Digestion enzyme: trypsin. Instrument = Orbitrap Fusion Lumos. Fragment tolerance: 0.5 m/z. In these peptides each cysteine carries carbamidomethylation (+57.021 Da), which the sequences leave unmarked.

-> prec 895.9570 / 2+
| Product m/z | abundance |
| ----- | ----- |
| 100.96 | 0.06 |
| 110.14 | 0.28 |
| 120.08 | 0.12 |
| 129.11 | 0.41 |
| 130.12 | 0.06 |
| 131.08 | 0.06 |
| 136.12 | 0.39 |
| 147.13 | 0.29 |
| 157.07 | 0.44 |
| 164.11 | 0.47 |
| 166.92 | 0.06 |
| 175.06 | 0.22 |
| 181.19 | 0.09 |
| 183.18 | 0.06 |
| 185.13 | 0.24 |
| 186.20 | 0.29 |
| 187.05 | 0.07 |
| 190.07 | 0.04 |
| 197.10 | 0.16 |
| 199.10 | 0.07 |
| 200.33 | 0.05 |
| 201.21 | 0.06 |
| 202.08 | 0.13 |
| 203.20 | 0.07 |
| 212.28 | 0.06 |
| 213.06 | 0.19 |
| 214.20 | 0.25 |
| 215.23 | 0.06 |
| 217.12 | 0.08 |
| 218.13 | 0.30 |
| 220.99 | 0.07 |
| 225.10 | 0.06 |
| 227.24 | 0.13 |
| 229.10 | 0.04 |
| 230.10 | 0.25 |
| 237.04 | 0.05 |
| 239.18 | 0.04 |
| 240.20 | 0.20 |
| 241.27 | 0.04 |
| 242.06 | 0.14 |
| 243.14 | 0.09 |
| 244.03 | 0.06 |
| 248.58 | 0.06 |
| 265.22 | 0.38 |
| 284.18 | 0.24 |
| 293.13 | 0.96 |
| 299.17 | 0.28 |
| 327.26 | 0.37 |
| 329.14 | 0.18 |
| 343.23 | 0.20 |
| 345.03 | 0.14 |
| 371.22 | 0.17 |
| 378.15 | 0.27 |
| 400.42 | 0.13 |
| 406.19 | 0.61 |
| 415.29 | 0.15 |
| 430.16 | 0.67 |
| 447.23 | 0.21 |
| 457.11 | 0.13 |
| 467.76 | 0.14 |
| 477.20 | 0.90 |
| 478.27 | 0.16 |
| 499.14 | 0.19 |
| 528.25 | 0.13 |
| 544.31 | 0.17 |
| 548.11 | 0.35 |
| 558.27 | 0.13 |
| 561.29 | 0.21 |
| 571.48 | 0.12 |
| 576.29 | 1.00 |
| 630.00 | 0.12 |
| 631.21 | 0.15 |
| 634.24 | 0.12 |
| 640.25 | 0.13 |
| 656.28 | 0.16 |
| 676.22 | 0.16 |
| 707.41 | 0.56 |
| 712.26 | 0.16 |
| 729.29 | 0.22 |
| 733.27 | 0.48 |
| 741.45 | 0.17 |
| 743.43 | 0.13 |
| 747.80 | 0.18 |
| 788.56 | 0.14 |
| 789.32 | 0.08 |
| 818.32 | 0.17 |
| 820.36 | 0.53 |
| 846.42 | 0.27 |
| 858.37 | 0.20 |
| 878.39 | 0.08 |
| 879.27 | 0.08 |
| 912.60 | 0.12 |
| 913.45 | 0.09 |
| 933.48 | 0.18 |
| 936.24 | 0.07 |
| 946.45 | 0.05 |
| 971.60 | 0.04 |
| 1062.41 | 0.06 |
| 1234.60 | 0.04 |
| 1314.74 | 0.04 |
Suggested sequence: NDISKAQTEAKQAQMK
Est. probability: 90%
Other candidates: NDLGVGYLLIGDNDNAK (prob. 5%)
More than one peptide fits the precursor and some of the fragments.
Modifications: none | Monoisotopic mass: 1789.8992 Da | Intensity explained: 25% | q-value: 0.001 | Order not shown by the fragments: N1-D2, A6-T8, E9-A10, K11-Q12, Q14-M15
Peaks accounted for for the leading candidate: 129.11 y1-H2O, 147.13 y1, 202.08 a2, 213.06 b2-NH3, 230.10 b2, 343.23 b3, 406.19 y3, 430.16 b4, 477.20 y4, 478.27 y4 13C, 558.27 b5, 729.29 a7, 733.27 y6, 858.37 b8, 933.48 y8, 1314.74 b12